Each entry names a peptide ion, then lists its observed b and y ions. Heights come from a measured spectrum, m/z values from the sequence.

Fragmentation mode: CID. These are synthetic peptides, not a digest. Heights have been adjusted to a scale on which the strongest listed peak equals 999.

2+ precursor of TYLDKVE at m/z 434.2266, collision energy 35
148.060 20 y1
265.118 380 b2
375.224 10 y3
378.202 60 b3
383.703 10 y6^2+
490.251 150 y4
603.335 999 y5
720.393 40 b6
766.398 10 y6

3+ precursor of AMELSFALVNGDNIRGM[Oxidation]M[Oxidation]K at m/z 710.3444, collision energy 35
203.085 20 b2
332.127 100 b3
441.184 10 y3
445.212 100 b4
498.205 80 y4
527.244 110 y9^2+
532.244 100 b5
584.266 380 y10^2+
633.800 460 y11^2+
654.306 20 y5
679.312 120 b6
690.342 370 y12^2+
725.861 659 y13^2+
750.349 80 b7
767.390 20 y6
799.395 749 y14^2+
816.414 10 b15^2+
842.911 949 y15^2+
844.925 80 b16^2+
863.433 120 b8
899.453 519 y16^2+
962.502 100 b9
963.974 999 y17^2+
991.960 20 b18^2+
1053.482 10 y9

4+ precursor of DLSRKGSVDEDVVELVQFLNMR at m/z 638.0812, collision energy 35
306.159 40 y2
340.681 30 y5^2+
404.710 80 y6^2+
420.202 220 y3
422.238 20 b8^2+
454.245 40 y7^2+
467.572 30 b13^3+
510.787 120 y8^2+
533.286 220 y4
544.273 20 b10^2+
548.281 340 b15^3+
575.308 30 y9^2+
581.304 460 b16^3+
600.346 30 b5
601.786 40 b11^2+
624.842 60 y10^2+
651.320 30 b12^2+
657.368 10 b6
673.013 450 b18^3+
680.355 290 y5
693.358 10 y18^3+
700.854 100 b13^2+
710.707 140 b19^3+
731.890 10 y12^2+
744.400 10 b7
748.722 70 b20^3+
765.376 609 b14^2+
774.402 30 y20^3+
792.402 100 b21^3+
808.413 350 y6
821.918 999 b15^2+
843.468 20 b8
871.452 320 b16^2+
907.482 40 y7
935.481 420 b17^2+
1009.015 180 b18^2+
1122.579 10 b20^2+

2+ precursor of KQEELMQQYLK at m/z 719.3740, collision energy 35
257.161 96 b2
260.197 123 y2
386.203 68 b3
405.713 27 y6^2+
423.260 233 y3
444.218 14 b7^2+
462.255 14 y7^2+
508.247 55 b8^2+
515.246 82 b4
526.776 27 y8^2+
551.319 219 y4
589.779 137 b9^2+
591.297 41 y9^2+
628.330 164 b5
646.321 999 b10^2+
655.326 342 y10^2+
679.377 397 y5
759.371 246 b6
810.418 698 y6
887.429 178 b7
923.502 452 y7
1015.488 274 b8
1052.544 493 y8
1178.551 287 b9
1181.587 917 y9
1291.635 493 b10
1309.646 712 y10

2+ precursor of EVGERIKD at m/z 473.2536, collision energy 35
134.045 40 y1
229.118 180 b2
262.140 160 y2
342.687 40 b6^2+
359.198 380 y6^2+
375.224 70 y3
406.735 490 b7^2+
408.732 300 y7^2+
415.182 120 b4
531.325 140 y4
571.283 90 b5
660.367 60 y5
684.367 300 b6
717.389 999 y6
812.462 40 b7

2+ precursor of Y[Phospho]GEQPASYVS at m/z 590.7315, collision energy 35
205.118 36 y2
301.058 91 b2
368.182 145 y3
430.101 55 b3
455.214 218 y4
526.251 91 y5
558.160 981 b4
623.304 999 y6
726.249 291 b6
751.362 18 y7
813.281 291 b7
937.426 36 y9
976.345 109 b8
1075.413 400 b9

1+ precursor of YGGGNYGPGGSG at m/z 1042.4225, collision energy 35
374.167 411 y5
431.188 881 y6
449.178 59 b5
594.252 764 y7
612.241 294 b6
669.263 353 b7
708.295 543 y8
765.316 470 y9
766.315 235 b8
822.338 999 y10
823.337 206 b9
879.359 220 y11
880.358 294 b10
967.390 646 b11

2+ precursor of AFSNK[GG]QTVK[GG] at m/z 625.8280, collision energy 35
219.113 40 b2
261.156 999 y1
306.145 20 b3
360.224 200 y2
416.238 20 y5^2+
420.188 30 b4
446.220 10 b7^2+
461.272 220 y3
473.259 30 y6^2+
495.754 549 b8^2+
516.775 340 y7^2+
589.330 180 y4
590.309 130 y8^2+
662.326 200 b5
790.384 180 b6
831.468 100 y5
891.432 160 b7
945.511 70 y6
990.500 889 b8
1032.543 160 y7

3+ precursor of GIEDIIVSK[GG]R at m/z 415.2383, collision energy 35
171.113 150 b2
252.648 20 y3^2+
300.155 10 b3
302.182 90 y4^2+
358.724 60 y5^2+
472.780 100 y7^2+
504.289 110 y3
528.266 380 b5
537.301 999 y8^2+
603.357 90 y4
641.350 40 b6
716.441 20 y5

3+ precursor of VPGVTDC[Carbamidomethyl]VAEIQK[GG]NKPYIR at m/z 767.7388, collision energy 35
254.150 154 b3
353.218 77 b4
516.801 77 y7^2+
548.319 384 y4
637.372 231 y9^2+
676.414 154 y5
701.894 231 y10^2+
729.324 384 b7
737.412 384 y11^2+
756.380 154 b13^2+
786.946 154 y12^2+
790.457 77 y6
828.392 77 b8
866.962 307 y13^2+
877.449 154 b15^2+
924.475 461 y14^2+
974.999 999 y15^2+
1024.533 231 y16^2+
1028.472 77 b10
1053.044 768 y17^2+
1064.049 154 b18^2+
1101.570 307 y18^2+

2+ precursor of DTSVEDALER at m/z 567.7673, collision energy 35
175.119 50 y1
217.082 100 b2
304.162 190 y2
366.680 10 y6^2+
403.182 150 b4
416.214 30 y7^2+
417.246 140 y3
459.730 220 y8^2+
488.283 110 y4
510.254 50 y9^2+
532.225 150 b5
603.310 320 y5
647.252 40 b6
718.289 70 b7
732.352 999 y6
831.421 310 y7
918.453 549 y8
960.416 80 b9

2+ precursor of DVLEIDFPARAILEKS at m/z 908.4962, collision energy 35
328.187 120 b3
363.187 70 y3
457.229 290 b4
476.271 120 y4
492.795 10 y9^2+
566.330 140 y10^2+
570.313 120 b5
578.803 40 b10^2+
589.356 40 y5
614.322 70 b11^2+
623.843 20 y11^2+
660.393 170 y6
670.864 60 b12^2+
680.385 200 y12^2+
685.340 130 b6
727.406 50 b13^2+
744.906 110 y13^2+
791.927 80 b14^2+
801.448 250 y14^2+
816.494 80 y7
832.409 130 b7
850.983 440 y15^2+
855.975 70 b15^2+
887.531 70 y8
984.584 699 y9
1000.499 20 b9
1131.652 999 y10
1156.600 110 b10
1227.637 150 b11
1246.679 480 y11
1340.721 619 b12
1359.763 170 y12
1453.805 599 b13
1488.806 80 y13
1582.848 619 b14
1601.890 10 y14

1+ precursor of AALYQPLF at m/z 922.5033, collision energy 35
279.170 40 y2
376.223 330 y3
419.229 250 b4
504.282 170 y4
547.287 999 b5
644.340 120 b6
667.345 80 y5
757.424 639 b7
780.429 70 y6
851.466 20 y7